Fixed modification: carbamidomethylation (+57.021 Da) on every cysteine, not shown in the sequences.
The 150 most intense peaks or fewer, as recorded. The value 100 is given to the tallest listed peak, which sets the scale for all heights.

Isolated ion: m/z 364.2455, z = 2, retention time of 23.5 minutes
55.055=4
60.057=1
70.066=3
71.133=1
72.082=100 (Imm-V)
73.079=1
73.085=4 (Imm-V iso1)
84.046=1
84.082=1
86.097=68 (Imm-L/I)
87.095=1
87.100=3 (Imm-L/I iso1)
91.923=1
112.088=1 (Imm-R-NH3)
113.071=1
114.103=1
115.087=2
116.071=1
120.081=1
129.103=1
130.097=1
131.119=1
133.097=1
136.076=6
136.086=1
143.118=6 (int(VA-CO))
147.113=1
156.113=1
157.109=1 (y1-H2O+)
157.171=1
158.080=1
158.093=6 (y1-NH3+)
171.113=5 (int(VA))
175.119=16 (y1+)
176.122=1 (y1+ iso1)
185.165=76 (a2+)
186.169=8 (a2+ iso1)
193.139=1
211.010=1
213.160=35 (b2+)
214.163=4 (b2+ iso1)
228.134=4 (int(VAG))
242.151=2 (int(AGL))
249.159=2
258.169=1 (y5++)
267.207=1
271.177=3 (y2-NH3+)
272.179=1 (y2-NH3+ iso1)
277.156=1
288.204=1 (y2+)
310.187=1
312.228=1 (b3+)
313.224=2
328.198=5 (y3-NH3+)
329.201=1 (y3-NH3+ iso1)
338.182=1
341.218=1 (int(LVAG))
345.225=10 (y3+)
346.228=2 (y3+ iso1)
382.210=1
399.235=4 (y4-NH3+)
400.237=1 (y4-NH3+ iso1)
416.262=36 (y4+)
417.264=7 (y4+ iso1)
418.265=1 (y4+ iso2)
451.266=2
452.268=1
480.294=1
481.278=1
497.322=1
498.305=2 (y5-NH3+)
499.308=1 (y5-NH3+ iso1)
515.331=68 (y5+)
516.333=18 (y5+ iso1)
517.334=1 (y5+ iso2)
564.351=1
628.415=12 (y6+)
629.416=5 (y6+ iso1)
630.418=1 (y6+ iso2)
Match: VLVAGLR
Match probability: 0.98
Modified residues: none; Chemical formula: C33H62N10O8; Protein match: LOC72520 protein (LOC72520, Q811J2); Protein's organism: Mus musculus; Precursor neutral mass: 726.476 Da

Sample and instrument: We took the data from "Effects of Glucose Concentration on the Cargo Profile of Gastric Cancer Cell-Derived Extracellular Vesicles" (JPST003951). Biological source: Mus musculus. Conditions of this sample: strain: GAN-KP gastric cancer cells; material: extracellular vesicles from conditioned medium. The peptides result from digestion with trypsin. Measurements were performed with Q Exactive as the instrument.